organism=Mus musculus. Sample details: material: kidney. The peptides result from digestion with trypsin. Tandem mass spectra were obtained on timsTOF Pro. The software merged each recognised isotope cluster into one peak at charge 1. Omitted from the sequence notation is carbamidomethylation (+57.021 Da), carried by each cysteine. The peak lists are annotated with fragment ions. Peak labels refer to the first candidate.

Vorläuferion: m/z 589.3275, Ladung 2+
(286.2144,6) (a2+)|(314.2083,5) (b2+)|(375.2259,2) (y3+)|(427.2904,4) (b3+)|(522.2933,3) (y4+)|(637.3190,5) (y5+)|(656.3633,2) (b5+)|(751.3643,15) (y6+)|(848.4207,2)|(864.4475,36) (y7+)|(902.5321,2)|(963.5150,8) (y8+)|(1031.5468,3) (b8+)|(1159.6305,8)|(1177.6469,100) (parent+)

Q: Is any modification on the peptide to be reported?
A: Modified: yes (hydroxyisobutyrylation on K1).

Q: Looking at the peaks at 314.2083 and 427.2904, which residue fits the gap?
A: The residue matching the gap of 113.0821 is leucine or isoleucine (L/I), residue mass 113.0841.

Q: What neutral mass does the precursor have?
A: Taking the proton mass 1.00728 off the m/z and then multiplying by 2 gives 1176.640 Da.

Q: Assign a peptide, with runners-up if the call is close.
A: K(hib)VINDFVEK [fairly confident]